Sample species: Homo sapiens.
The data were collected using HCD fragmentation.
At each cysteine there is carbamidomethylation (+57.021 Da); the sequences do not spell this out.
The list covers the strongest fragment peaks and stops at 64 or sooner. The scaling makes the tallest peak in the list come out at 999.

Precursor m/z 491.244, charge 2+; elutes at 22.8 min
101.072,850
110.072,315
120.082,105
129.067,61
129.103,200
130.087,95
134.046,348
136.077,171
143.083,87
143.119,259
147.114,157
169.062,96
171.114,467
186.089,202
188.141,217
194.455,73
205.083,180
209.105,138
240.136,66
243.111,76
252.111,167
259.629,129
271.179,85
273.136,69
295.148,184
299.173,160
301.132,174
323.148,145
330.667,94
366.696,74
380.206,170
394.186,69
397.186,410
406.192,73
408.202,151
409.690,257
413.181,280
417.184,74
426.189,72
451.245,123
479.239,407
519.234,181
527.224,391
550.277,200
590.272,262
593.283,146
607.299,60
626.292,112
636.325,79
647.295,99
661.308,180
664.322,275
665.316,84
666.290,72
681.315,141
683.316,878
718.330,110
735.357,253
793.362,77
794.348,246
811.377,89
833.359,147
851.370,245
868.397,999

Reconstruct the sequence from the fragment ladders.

The precursor has m/z 491.244 and charge 2+, which gives a neutral mass of 980.473 Da.

The y-ion series, read from the C-terminus, with a start of 19.018 (water plus a proton):
y1 134.046: +115.028 = D
y2 205.083: +71.037 = A
y4 413.181: +208.098 = perhaps A + H (order unknown)
y5 527.224: +114.043 = N
y6 626.292: +99.068 = V
y7 683.316: +57.024 = G
y8 811.377: +128.061 = Q
y9 868.397: +57.020 = G
From the end of the y ladder to the whole peptide (MH+): 113.08 = L/I

Starting from a proton (1.007), the b series reads from the N-terminus:
b2 171.114: +170.107 = perhaps A + V, or G + L/I (order unknown)
b3 299.173: +128.059 = Q

Reading, N- to C-terminus: LGQGVN<208.098>AD (unresolved stretches are given as masses). Any L could be I.

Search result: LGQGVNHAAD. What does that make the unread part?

- HA: calculated 208.096, observed 208.098
Whole peptide: calculated 980.468 Da, measured 980.473.

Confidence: high, 99%
Ion assignments: Imm-Q (101.072) | Imm-H (110.072) | y1 (134.046) | internal AA (143.083) | a2 (143.119) | b2 (171.114) | internal GQ (186.089) | y2 (205.083) | internal HA (209.105) | internal GQG (243.111) | internal NH (252.111) | a3 (271.179) | b3 (299.173) | internal NHA (323.148) | internal NHAA (394.186) | y8-H2O++ (397.186) | y8++ (406.192) | internal GVNH (408.202) | y4 (413.181) | y9-NH3++ (426.189) | y5 (527.224) | y6 (626.292) | y7-NH3 (666.290) | y7 (683.316) | y8-H2O (793.362) | y8-NH3 (794.348) | y8 (811.377) | y9-NH3 (851.370) | y9 (868.397)